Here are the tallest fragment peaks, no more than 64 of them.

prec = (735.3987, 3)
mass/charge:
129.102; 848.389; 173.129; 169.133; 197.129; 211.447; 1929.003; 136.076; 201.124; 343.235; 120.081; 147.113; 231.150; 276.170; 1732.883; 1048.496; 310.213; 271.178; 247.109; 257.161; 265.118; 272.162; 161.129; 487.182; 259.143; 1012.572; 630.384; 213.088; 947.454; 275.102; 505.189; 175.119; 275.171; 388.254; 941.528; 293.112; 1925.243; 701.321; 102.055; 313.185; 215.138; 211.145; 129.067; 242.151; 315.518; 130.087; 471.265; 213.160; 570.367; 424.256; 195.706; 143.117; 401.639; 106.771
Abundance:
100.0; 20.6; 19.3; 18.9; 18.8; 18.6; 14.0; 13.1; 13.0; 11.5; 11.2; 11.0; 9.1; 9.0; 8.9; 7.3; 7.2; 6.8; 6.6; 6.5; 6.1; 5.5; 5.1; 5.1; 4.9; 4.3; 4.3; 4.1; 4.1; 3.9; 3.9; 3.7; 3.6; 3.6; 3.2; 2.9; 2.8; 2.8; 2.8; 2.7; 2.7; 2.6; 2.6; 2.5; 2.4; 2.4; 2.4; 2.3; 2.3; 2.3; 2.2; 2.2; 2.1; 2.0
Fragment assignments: 147.113 -> y1, 275.171 -> y2, 388.254 -> y3, 630.384 -> y5, 1732.883 -> y15, 1929.003 -> y17, 276.170 -> b2, 129.102 -> y1-H2O, 130.087 -> y1-NH3, 257.161 -> y2-H2O, 259.143 -> b2-NH3, 120.081 -> imm(F)
Possible identities:
* KFPVLNTSIDDKTDE(me)VIQK, probability 35%

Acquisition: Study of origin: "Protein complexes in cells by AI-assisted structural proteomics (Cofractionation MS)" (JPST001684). Sample from Bacillus subtilis subsp. subtilis str. 168. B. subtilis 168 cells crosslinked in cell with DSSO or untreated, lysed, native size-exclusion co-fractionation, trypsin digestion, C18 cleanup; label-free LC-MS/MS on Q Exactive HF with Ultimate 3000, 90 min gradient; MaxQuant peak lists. Recorded for this sample: strain: 168. Proteolytic enzyme: trypsin.